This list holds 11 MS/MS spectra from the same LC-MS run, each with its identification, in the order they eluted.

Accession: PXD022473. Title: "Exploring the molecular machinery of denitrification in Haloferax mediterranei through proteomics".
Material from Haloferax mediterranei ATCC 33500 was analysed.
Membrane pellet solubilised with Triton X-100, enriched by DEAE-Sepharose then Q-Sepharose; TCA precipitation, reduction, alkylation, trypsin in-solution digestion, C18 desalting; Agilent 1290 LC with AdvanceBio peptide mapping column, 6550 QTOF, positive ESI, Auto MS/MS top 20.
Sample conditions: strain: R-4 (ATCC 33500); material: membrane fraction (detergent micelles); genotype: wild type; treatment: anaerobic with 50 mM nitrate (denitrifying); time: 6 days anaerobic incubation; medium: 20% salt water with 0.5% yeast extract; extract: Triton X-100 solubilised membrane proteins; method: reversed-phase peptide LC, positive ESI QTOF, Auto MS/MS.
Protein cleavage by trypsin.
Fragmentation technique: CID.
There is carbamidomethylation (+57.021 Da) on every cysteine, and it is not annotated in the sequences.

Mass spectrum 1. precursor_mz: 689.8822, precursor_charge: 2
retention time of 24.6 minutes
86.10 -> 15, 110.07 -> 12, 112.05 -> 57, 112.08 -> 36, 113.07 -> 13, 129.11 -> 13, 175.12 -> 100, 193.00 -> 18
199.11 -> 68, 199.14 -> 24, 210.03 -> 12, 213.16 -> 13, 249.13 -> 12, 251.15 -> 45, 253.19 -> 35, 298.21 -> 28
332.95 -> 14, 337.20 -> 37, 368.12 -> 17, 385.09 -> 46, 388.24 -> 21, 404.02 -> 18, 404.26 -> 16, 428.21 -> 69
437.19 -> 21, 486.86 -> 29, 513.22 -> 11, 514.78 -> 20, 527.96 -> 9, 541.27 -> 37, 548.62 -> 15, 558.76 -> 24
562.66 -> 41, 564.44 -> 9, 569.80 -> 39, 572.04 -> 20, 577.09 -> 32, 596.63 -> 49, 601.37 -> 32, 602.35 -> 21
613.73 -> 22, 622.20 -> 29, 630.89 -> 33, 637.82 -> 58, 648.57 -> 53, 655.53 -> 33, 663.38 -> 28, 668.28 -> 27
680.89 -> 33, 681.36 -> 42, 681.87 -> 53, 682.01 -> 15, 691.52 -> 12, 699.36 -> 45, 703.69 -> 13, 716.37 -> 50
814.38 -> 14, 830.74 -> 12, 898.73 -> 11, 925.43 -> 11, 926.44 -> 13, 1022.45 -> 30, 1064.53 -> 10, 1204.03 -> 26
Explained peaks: Imm-L/I at 86.10, Imm-H at 110.07, Imm-R at 129.11, y1 at 175.12, b3 at 298.21, internal-HDD at 368.12, y3 at 388.24, y9++ at 541.27, b6 at 663.38, parent-NH3++ at 681.36, y6-NH3 at 699.36, y6 at 716.37, y7-NH3 at 814.38, y9-NH3 at 1064.53
First choice: VVVIHDDVNGRR - high
Formula: C58H99N21O18
Precursor mass error: +1.6 ppm
Explained intensity: 24%
Bonds covered: 4 of 11
Stretches of unproven order: I4-D6, D7-N9, G10-R11

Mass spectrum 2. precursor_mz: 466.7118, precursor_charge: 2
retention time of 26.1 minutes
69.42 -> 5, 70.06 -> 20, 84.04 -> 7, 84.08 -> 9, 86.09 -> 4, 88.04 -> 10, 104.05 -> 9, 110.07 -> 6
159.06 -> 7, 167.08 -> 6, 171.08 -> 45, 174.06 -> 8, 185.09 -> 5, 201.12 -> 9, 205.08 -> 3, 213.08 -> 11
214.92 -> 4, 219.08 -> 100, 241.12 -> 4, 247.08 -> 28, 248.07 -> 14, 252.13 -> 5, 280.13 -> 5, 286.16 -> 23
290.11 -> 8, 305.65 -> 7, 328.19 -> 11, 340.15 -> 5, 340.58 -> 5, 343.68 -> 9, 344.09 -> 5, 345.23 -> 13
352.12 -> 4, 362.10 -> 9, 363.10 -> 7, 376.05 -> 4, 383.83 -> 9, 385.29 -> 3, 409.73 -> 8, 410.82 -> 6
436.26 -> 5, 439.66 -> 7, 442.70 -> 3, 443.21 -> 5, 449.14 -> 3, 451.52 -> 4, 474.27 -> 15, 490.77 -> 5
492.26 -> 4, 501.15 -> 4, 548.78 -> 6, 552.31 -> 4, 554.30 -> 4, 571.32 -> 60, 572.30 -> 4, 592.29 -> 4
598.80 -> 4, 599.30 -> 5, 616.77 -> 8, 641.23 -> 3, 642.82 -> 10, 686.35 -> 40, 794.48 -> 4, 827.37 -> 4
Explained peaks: Imm-P at 70.06, a1 at 88.04, Imm-M at 104.05, a2 at 219.08, b2 at 247.08, y5++ at 286.16, y3-NH3 at 328.19, y6++ at 343.68, b3-H2O at 344.09, y3 at 345.23, b3 at 362.10, y4 at 474.27, y5-NH3 at 554.30, y5 at 571.32, b6-H2O at 641.23, y6 at 686.35
First choice: DMDPEAVR - very high
Formula: C37H61N11O15S
Precursor mass error: +2.3 ppm
Explained intensity: 53%
Bonds covered: 4 of 7
Stretches of unproven order: D1-M2, A6-R8

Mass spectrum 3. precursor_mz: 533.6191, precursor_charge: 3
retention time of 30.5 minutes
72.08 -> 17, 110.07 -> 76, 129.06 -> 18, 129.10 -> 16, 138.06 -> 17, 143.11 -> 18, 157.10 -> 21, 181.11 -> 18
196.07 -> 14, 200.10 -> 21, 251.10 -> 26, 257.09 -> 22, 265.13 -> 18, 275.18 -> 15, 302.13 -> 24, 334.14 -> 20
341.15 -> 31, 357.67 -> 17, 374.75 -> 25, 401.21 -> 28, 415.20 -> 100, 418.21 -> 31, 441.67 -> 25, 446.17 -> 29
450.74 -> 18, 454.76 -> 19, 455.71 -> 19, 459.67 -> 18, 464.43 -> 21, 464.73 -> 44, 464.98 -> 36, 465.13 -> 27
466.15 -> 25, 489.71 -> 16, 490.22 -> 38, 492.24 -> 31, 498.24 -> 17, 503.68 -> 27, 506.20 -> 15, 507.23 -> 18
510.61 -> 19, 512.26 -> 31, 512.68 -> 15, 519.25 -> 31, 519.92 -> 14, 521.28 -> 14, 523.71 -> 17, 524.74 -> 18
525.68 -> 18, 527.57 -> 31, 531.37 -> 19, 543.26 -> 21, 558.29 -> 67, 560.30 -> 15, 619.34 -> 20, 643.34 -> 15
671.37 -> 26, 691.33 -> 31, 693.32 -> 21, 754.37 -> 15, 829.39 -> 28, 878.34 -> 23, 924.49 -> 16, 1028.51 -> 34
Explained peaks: Imm-V at 72.08, Imm-H at 110.07, y3 at 275.18, b7++ at 415.20, b8++ at 464.73, b9++ at 521.28, y6 at 558.29, y7 at 671.37, b13++ at 691.33, b7 at 829.39
First choice: RTEYAAHVIPEGGAK - high
Formula: C70H111N21O22
Precursor mass error: +8.9 ppm
Explained intensity: 26%
Bonds covered: 5 of 14
Stretches of unproven order: R1-H7, P10-G12, A14-K15

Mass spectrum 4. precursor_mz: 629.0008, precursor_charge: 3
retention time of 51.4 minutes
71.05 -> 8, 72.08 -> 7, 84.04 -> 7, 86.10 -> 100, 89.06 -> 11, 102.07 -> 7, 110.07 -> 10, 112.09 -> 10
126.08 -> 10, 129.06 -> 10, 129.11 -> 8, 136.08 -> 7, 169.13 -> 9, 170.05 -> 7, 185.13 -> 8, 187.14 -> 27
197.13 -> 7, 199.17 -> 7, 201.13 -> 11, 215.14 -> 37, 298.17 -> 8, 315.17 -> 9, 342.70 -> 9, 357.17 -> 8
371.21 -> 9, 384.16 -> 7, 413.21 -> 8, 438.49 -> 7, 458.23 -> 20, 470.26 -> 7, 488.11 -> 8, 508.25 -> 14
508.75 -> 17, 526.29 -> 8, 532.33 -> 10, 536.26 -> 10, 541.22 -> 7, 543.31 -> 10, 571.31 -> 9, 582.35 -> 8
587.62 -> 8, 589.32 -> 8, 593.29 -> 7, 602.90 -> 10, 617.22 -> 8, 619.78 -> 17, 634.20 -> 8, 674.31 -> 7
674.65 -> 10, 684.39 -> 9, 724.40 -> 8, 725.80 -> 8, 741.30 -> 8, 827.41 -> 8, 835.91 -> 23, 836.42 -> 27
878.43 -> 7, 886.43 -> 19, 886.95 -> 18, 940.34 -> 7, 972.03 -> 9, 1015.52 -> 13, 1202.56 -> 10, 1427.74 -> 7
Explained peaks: Imm-V at 72.08, Imm-L/I at 86.10, a2 at 187.14, b2-H2O at 197.13, b2 at 215.14, b5 at 458.23, y9++ at 508.25, a6 at 543.31, b6 at 571.31, y5 at 589.32, b7 at 684.39, y16-NH3++ at 827.41, y16++ at 835.91, y16++ isotope at 836.42, y17++ at 886.43, y9 at 1015.52, y13 at 1427.74
First choice: ITGADIIGEPDDVENAKK - high
Formula: C80H133N21O31
Precursor mass error: +17.5 ppm
Explained intensity: 45%
Bonds covered: 7 of 17
Stretches of unproven order: G3-D5, G8-E9, P10-V13, E14-K18

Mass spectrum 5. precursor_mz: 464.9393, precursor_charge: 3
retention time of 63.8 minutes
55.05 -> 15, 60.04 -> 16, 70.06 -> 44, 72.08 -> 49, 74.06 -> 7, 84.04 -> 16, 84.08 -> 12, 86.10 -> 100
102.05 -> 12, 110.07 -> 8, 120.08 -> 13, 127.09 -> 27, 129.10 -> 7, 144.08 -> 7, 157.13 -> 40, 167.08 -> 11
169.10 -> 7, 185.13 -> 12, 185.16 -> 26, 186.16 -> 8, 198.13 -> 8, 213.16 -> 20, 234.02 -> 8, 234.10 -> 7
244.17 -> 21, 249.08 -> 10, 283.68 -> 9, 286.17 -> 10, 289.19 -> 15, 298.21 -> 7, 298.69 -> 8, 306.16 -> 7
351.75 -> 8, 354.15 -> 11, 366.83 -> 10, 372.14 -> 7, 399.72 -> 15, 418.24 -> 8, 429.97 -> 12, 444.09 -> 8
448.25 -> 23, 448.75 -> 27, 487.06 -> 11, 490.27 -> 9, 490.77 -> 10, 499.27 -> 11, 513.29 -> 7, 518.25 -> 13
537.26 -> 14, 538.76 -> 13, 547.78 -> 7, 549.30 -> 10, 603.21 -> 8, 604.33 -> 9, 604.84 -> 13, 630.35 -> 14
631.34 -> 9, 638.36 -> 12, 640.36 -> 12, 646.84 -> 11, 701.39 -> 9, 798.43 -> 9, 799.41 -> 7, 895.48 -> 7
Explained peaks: Imm-P at 70.06, Imm-V at 72.08, Imm-K-NH3 at 84.08, Imm-L/I at 86.10, y1-H2O at 129.10, a2 at 185.16, b2 at 213.16, y2 at 244.17, internal-AIT at 286.17, internal-IAI at 298.21, y8++ at 399.72, y9++ at 448.25, y9++ isotope at 448.75, y6 at 630.35, y13-H2O++ at 638.36, y7 at 701.39, y8 at 798.43, y9 at 895.48
First choice: VIAITPPADGTLPK - high
Formula: C64H109N15O19
Precursor mass error: -4.5 ppm
Explained intensity: 45%
Bonds covered: 6 of 13
Stretches of unproven order: V1-I2, A3-T5, D9-L12, P13-K14

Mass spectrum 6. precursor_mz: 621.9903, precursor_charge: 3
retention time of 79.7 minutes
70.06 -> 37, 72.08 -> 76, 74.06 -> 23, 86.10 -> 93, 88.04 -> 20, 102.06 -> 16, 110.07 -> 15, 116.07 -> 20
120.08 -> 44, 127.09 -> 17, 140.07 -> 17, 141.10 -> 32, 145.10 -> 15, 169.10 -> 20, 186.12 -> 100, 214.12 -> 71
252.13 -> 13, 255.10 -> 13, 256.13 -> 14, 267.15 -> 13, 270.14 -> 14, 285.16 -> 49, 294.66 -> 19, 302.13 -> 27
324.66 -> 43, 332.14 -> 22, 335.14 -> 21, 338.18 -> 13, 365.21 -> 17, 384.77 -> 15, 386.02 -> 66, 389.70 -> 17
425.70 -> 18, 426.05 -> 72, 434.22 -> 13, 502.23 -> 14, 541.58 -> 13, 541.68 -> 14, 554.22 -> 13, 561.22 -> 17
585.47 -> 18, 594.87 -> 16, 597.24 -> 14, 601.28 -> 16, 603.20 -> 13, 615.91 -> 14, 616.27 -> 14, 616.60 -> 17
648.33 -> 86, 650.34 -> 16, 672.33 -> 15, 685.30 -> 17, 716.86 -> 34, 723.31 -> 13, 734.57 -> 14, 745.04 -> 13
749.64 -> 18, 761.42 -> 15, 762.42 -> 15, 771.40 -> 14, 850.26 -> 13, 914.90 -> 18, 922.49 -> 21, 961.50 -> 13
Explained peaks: Imm-P at 70.06, Imm-V at 72.08, Imm-L/I at 86.10, Imm-D at 88.04, Imm-E at 102.06, Imm-F at 120.08, a2 at 186.12, b2 at 214.12, internal-PAT at 270.14, b3 at 285.16, internal-TAE at 302.13, y3 at 365.21, y6 at 648.33, y14++ at 716.86, y7 at 761.42, y9 at 961.50
First choice: NVAFPATTTAELPADFAK - high
Formula: C85H130N20O27
Precursor mass error: +4.1 ppm
Explained intensity: 44%
Bonds covered: 7 of 17
Stretches of unproven order: N1-V2, P5-T9, A10-E11, P13-D15, F16-K18

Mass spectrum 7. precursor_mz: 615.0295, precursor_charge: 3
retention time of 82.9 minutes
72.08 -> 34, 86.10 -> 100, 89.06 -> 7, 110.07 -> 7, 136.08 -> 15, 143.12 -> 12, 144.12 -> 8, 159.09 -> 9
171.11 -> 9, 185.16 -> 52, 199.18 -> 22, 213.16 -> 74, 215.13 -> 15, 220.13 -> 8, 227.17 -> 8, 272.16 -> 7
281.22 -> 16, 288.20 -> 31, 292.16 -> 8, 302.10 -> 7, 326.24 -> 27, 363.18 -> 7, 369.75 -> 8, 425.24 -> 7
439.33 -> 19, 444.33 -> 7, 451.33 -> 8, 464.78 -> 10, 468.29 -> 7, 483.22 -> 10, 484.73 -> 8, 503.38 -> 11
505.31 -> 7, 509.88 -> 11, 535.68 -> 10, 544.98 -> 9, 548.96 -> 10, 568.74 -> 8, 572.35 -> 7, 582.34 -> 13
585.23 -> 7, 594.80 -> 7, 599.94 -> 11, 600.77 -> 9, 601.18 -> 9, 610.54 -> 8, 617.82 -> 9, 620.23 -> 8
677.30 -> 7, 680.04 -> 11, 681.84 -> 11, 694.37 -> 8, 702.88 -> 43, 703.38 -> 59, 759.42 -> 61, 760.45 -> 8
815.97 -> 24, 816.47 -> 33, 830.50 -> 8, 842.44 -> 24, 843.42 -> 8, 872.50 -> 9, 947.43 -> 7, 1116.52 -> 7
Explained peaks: Imm-V at 72.08, Imm-L/I at 86.10, Imm-Y at 136.08, a2 at 185.16, internal-LI-CO at 199.18, b2 at 213.16, internal-LI at 227.17, y2 at 288.20, b3 at 326.24, b4 at 439.33, y10++ at 617.82, y12-NH3++ at 694.37, y12++ at 702.88, y12++ isotope at 703.38, y13++ at 759.42, y14++ at 815.97, y14++ isotope at 816.47, y7 at 842.44, y15++ at 872.50
First choice: VLILGLTYKPNVEDIR - high
Formula: C85H143N21O24
Precursor mass error: +2.8 ppm
Explained intensity: 62%
Bonds covered: 7 of 15
Stretches of unproven order: G5-L6, T7-K9, P10-D14, I15-R16

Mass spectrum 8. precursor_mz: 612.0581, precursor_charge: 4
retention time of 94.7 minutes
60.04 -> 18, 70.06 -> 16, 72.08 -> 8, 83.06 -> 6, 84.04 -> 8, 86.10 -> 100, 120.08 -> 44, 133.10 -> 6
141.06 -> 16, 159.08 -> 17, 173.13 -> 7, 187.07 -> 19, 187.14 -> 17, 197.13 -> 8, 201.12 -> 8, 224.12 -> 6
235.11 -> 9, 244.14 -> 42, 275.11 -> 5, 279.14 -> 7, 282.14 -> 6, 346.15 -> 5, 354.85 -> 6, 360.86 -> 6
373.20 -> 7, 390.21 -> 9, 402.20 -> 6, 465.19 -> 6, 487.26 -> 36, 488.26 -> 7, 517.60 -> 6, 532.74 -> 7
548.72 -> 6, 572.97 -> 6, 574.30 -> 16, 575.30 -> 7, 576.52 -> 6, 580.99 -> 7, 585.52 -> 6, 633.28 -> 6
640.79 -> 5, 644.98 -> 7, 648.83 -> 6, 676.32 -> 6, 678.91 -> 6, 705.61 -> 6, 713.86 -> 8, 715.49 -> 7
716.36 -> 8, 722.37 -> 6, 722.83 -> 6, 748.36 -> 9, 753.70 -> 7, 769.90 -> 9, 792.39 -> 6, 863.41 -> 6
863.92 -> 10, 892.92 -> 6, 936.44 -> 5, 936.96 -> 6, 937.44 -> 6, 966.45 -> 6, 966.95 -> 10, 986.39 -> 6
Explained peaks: Imm-S at 60.04, Imm-P at 70.06, Imm-V at 72.08, Imm-E-H2O at 84.04, Imm-L/I at 86.10, Imm-F at 120.08, a2 at 159.08, b2 at 187.07, internal-FS at 235.11, y4++ at 244.14, y5-NH3++ at 279.14, b3-H2O at 282.14, y3 at 390.21, y4 at 487.26, y5 at 574.30, y19+++ at 753.70, y15++ at 892.92, b16++ at 936.44, y16++ at 966.45, y16++ isotope at 966.95
First choice: ADITLFEVHLHDGFEFSPTNR - high
Formula: C111H161N29O34
Precursor mass error: +11.1 ppm
Explained intensity: 56%
Bonds covered: 6 of 20
Stretches of unproven order: A1-D2, I3-L5, E7-F16, T19-R21

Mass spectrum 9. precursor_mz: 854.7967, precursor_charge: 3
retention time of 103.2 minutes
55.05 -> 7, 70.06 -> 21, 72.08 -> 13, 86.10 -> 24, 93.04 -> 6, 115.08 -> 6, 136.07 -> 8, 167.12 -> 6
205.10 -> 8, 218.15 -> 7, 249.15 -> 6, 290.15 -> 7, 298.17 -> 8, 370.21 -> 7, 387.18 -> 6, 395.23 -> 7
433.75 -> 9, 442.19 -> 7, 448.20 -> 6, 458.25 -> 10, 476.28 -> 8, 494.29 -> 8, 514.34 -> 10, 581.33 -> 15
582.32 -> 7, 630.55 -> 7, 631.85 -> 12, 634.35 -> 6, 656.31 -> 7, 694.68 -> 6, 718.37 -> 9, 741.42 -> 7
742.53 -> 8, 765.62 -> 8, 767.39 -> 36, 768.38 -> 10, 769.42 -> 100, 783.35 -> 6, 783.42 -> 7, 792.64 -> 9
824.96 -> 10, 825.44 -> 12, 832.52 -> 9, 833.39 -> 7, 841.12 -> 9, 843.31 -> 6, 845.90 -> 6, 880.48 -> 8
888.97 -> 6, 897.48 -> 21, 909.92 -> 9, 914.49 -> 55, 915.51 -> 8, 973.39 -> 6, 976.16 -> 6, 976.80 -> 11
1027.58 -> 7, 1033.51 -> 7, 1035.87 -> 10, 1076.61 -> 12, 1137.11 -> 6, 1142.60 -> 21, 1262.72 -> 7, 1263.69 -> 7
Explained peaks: Imm-P at 70.06, Imm-V at 72.08, Imm-L/I at 86.10, y2 at 290.15, internal-PLS at 298.17, internal-PPLSVS at 581.33, b11++ at 582.32, b12++ at 631.85, y6 at 718.37, a7 at 741.42, b7 at 769.42, b16++ at 824.96, y17-NH3++ at 888.97, y17++ at 897.48, y8 at 914.49, y9 at 1027.58, b10 at 1076.61, b22++ at 1137.11, y10 at 1142.60, b12 at 1262.72
First choice: RLDDVAVPPLSVSADLPVSDLIDR - high
Formula: C112H188N30O38
Precursor mass error: -0.7 ppm
Explained intensity: 50%
Bonds covered: 9 of 23
Stretches of unproven order: R1-V7, P8-L10, S13-A14, P17-V18, S19-I22, D23-R24

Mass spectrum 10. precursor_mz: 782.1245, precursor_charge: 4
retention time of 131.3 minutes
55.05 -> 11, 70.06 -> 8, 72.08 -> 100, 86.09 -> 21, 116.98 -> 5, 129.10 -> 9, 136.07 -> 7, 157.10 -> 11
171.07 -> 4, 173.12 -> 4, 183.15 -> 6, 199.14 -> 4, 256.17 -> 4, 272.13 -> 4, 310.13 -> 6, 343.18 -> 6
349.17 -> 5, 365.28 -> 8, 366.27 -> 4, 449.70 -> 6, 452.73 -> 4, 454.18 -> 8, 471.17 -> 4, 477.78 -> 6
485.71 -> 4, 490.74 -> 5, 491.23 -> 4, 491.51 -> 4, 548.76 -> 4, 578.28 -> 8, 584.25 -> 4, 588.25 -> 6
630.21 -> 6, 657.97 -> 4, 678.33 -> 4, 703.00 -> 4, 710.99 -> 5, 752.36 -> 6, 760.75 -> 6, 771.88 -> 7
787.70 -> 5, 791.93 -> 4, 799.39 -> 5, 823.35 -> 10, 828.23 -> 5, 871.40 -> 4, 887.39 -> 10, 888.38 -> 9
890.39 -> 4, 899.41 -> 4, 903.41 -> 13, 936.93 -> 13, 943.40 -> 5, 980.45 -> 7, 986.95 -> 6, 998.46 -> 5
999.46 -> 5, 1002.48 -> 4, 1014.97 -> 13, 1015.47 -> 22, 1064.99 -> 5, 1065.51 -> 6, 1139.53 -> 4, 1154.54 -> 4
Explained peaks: Imm-P at 70.06, Imm-V at 72.08, Imm-L/I at 86.09, internal-VG-CO at 129.10, internal-VG at 157.10, a2 at 183.15, internal-VV at 199.14, y2-NH3 at 272.13, internal-PEDE at 471.17, y4 at 491.23, b5 at 584.25, y16+++ at 657.97, a8 at 871.40, y14++ at 887.39, b8 at 899.41, y7 at 903.41, y15++ at 936.93, b9-H2O at 980.45, b9 at 998.46, b9 isotope at 999.46, y8 at 1002.48, y17++ at 1014.97, y17++ isotope at 1015.47, y9 at 1139.53, b11 at 1154.54
First choice: LPEDEIDSVVGVVENFEDHVPEWMANR - high
Formula: C137H205N35O47S
Precursor mass error: +7.7 ppm
Explained intensity: 57%
Bonds covered: 11 of 26
Stretches of unproven order: L1-E5, I6-S8, E14-D18, P21-W23, M24-R27

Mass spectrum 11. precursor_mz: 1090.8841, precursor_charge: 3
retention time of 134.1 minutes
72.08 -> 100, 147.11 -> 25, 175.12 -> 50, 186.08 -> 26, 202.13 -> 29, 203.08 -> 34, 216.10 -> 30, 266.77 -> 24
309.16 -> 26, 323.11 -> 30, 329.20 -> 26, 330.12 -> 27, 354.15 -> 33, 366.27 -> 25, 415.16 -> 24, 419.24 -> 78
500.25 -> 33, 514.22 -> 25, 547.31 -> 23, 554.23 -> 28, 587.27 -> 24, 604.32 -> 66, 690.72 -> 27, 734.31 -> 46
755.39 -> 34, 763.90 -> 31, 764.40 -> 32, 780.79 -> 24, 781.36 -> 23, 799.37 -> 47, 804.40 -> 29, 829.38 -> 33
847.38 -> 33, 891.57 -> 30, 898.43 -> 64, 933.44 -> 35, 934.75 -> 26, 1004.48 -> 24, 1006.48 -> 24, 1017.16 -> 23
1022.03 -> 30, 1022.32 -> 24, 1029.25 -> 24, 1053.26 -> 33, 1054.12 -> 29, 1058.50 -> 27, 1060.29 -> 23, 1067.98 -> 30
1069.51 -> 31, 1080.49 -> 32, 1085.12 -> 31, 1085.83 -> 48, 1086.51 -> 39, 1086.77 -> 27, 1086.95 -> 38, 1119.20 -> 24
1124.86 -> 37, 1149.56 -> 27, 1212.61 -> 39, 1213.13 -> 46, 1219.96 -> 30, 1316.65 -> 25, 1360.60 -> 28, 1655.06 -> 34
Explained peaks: Imm-V at 72.08, y1 at 175.12, internal-PEGM at 415.16, y3 at 419.24, y6 at 604.32, y15++ at 763.90, y15++ isotope at 764.40, y8 at 804.40, b8-H2O at 829.38, b8 at 847.38, y9 at 933.44, y10 at 1004.48, y24++ at 1212.61, y13 at 1316.65, b13 at 1360.60
First choice: STMADVEIPEGMVGLDVPLQALAEEAGGAIMR - high
Formula: C139H232N36O48S3
Precursor mass error: +9.9 ppm
Explained intensity: 29%
Bonds covered: 10 of 31
Stretches of unproven order: S1-I8, P9-V13, G14-V17, P18-L19, Q20-L22, E25-A26, G27-A29, I30-M31